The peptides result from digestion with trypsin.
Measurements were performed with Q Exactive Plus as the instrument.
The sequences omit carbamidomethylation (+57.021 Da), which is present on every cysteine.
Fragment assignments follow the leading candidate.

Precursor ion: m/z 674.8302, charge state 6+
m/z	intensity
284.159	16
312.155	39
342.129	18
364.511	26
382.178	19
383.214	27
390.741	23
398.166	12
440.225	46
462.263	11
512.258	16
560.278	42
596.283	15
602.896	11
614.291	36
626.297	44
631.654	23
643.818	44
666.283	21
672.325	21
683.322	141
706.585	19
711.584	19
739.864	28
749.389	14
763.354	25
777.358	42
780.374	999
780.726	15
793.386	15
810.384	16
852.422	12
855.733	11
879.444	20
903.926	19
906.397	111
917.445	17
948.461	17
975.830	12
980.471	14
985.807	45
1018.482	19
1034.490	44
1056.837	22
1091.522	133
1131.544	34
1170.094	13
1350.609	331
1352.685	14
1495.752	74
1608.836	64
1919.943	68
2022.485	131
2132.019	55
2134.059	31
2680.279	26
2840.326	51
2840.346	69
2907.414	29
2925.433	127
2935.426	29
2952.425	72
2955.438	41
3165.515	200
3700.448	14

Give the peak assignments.
  383.214 y3
  512.258 y4
  626.297 y5
  683.322 y6
  780.374 y7
  879.444 y8
  440.225 y8^2+
  1091.522 y10
  364.511 y10^3+
  614.291 b5
  777.358 b6
  906.397 b7
  1034.490 b8
  1131.544 b9
  1495.752 b13
  1608.836 b14
  1170.094 b20^2+
  2680.279 b23
  2840.346 b24
  3165.515 b27
  763.354 y7-NH3
  382.178 y7-NH3^2+
  596.283 b5-H2O
  739.864 b13-NH3^2+
  2935.426 b25-H2O
  2022.485 prec^2+
  312.155 internal PDV
  342.129 internal PED
  398.166 internal PGNE

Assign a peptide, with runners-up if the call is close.
HLESFYEKPPPGLIKEDETKPEDCIPDVPGNEHAR, probability 99%